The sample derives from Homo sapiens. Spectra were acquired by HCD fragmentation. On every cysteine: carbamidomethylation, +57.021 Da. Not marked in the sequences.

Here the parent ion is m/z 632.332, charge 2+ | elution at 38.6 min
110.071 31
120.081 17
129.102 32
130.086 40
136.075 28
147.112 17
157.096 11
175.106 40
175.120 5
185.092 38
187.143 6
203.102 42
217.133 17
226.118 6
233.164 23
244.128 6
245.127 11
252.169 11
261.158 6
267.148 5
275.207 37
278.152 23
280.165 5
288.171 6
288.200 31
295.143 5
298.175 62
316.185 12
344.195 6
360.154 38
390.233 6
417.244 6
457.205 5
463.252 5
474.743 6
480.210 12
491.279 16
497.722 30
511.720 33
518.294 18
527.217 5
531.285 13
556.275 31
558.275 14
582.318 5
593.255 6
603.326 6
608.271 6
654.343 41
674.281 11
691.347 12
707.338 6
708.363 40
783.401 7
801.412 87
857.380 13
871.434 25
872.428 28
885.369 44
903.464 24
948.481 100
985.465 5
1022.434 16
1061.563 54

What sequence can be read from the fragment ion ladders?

For the precursor at m/z 632.332 in charge state 2+, the neutral mass is 1262.649 Da.

y series, C-terminal residue first, counted from water plus a proton (19.018):
y1 147.112: +128.094 = K
y2 275.207: +128.095 = K
y3 390.233: +115.026 = D
y4 491.279: +101.046 = T
y5 654.343: +163.064 = Y
y6 801.412: +147.069 = F
y7 948.481: +147.069 = F
y8 1061.563: +113.082 = L/I
Interval from the last y ion to the full peptide (MH+): 202.09 = maybe A + M, or T + T; order not shown

The b-ion series, read from the N-terminus, with a start of 1.007 (one proton):
b2 203.102: +202.095 = maybe A + M, or T + T; order not shown
b3 316.185: +113.083 = L/I
b4 463.252: +147.067 = F

Together the steps give <202.095>LFFYTDKK, with each open stretch written as its mass. L is written for L/I.

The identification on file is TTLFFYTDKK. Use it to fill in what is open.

TT weighs 202.095, for the gap of 202.095.
Calculated mass 1262.655 Da; observed 1262.649 Da.

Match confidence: 99%
Peak labels:
Imm-F	120.08
y(1)-H2O	129.10
y(1)-NH3	130.09
Imm-Y	136.08
y(1)	147.11
a(2)	175.11
b(2)-H2O	185.09
b(2)	203.10
int(LF-CO)	233.16
int(DK)	244.13
int(LF)	261.16
int(FF-CO)	267.15
y(2)	275.21
int(FF)	295.14
b(3)-H2O	298.18
b(3)	316.19
y(3)	390.23
b(4)	463.25
y(7) 2+	474.74
y(4)	491.28
y(8) 2+	531.29
y(5)	654.34
y(6)-H2O	783.40
y(6)	801.41
y(7)	948.48
y(8)	1061.56